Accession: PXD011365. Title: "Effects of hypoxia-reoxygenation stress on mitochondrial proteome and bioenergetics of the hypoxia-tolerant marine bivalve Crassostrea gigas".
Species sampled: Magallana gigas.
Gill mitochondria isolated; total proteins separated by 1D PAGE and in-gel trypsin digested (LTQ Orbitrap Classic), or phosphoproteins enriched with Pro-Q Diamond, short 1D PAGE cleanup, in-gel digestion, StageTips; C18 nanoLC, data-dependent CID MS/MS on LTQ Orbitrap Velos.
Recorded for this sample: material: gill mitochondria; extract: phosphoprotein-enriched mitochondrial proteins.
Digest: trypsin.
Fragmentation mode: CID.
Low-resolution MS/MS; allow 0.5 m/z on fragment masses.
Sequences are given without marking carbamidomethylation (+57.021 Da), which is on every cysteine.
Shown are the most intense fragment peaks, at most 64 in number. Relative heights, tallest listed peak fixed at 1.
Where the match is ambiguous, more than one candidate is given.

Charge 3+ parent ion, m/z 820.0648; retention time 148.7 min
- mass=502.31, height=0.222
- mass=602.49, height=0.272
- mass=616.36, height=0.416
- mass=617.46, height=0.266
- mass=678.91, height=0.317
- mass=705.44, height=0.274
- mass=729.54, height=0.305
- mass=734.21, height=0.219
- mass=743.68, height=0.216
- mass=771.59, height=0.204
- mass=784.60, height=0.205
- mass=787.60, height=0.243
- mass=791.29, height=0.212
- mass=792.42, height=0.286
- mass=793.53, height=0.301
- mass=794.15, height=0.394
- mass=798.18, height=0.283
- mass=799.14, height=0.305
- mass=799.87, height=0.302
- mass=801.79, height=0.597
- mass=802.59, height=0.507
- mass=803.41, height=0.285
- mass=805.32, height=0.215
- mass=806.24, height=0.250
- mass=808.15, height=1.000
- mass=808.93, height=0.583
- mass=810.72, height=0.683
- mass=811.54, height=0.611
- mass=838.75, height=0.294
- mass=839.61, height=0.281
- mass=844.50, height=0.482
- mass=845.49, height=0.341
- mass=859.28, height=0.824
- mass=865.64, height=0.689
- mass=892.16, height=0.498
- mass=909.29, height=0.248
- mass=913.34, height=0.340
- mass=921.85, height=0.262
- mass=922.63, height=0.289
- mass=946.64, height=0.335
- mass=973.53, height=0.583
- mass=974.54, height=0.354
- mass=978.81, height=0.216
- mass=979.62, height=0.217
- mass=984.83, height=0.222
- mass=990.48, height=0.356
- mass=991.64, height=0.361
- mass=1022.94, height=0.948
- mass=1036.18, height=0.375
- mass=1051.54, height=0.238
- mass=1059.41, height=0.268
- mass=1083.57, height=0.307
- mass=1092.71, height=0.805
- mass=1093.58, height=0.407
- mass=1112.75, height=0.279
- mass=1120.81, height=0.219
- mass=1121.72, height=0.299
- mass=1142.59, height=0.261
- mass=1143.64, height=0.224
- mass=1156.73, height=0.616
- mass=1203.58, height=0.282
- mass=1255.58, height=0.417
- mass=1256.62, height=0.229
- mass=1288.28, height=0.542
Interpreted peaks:
| m/z | ion |
|---|---|
| 502.31 | y5 |
| 602.49 | y11^2 |
| 616.36 | y6 |
| 678.91 | b11^2 |
| 729.54 | y7 |
| 743.68 | b12^2 |
| 798.18 | y14^2 |
| 808.15 | b13^2 |
| 844.50 | y8 |
| 865.64 | b14^2 |
| 921.85 | b15^2 |
| 973.53 | y9 |
| 974.54 | y9 M+1 |
| 1036.18 | b17^2 |
| 1092.71 | b18^2 |
| 1112.75 | y19^2 |
| 1142.59 | b9 |
| 1143.64 | b9 M+1 |
| 1203.58 | y11 |
| 1255.58 | b10 |
| 1256.62 | b10 M+1 |
First choice: FSLDCLKDYITEEDLNNLGAK
Probability: 0.99
Chemical formula: C107H168N26O38S | Share of listed intensity explained: 35% | Backbone bonds with an ion: 12 of 20 | Order not shown by the fragments: F1-S2, L3-K7, D8-Y9, G19-K21